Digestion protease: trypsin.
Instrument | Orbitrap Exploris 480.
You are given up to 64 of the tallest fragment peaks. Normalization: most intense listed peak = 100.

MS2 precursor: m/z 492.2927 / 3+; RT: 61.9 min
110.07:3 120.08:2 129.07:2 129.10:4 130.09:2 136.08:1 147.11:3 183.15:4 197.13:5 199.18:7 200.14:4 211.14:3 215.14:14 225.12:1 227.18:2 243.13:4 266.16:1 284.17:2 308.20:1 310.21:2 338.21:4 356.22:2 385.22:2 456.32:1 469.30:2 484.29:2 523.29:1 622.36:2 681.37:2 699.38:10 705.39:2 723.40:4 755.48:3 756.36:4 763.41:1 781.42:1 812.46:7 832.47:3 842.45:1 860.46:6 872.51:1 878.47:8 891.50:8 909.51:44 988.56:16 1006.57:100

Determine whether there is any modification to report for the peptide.
None.

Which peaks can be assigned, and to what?
- 147.11: y1
- 284.17: y2
- 385.22: y3
- 484.29: y4
- 699.38: y6
- 812.46: y7
- 909.51: y8
- 1006.57: y9
- 243.13: b2
- 356.22: b3
- 469.30: b4
- 129.10: y1-H2O
- 130.09: y1-NH3
- 266.16: y2-H2O
- 681.37: y6-H2O
- 891.50: y8-H2O
- 988.56: y9-H2O
- 225.12: b2-H2O
- 338.21: b3-H2O
- 215.14: a2
- 183.15: internal IP-CO
- 199.18: internal II-CO
- 211.14: internal IP
- 227.18: internal II
- 308.20: internal IPP
- 523.29: internal PPLSQ
- 622.36: internal PPLSQV
- 110.07: imm(H)

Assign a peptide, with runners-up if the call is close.
EIIIPPLSQVTHK
Posterior probability: 99%
Could also be: -

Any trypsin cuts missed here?
No.

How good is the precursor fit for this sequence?
The theoretical m/z is 492.2924, which gives an error of +0.5 ppm.

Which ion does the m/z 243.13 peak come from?
Peak m/z 243.13 -> b2: the first 2 residues (EI), charge 1+.

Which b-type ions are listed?
b2, b3 and b4.